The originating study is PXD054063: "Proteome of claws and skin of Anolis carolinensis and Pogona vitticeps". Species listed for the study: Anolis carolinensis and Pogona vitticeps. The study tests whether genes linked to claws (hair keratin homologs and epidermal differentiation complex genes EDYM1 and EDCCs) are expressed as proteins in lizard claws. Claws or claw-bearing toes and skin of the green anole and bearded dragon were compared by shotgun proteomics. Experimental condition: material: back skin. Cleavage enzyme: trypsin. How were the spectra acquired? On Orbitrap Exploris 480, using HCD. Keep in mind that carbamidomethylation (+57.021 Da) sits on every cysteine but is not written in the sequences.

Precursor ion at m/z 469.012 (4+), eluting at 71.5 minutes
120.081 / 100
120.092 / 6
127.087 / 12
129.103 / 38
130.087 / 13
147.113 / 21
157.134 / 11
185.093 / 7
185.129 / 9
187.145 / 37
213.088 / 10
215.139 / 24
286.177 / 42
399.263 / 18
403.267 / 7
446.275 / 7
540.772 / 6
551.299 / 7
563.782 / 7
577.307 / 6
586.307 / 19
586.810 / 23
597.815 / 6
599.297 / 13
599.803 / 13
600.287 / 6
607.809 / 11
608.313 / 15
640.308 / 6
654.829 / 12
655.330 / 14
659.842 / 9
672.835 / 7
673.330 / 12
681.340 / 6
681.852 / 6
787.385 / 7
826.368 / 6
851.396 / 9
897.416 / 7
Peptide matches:
#1 TLALLFADRPAEEGAK(carb)K [0.30]
Measured neutral mass: 1872.019 Da
Assigned peaks: 120.081 = F immonium, 286.177 = b3, 129.103 = y1-H2O, 187.145 = a2, 215.139 = b2, 147.113 = y1, 399.263 = b4, 608.313 = y11++ M+1, 599.803 = y11-NH3++ M+1, 599.297 = y11-NH3++, 130.087 = y1-NH3, 157.134 = internal LA-CO, 607.809 = y11++, 185.129 = internal LA, 446.275 = y4, 563.782 = y10-NH3++, 672.835 = y12-NH3++, 681.340 = y12++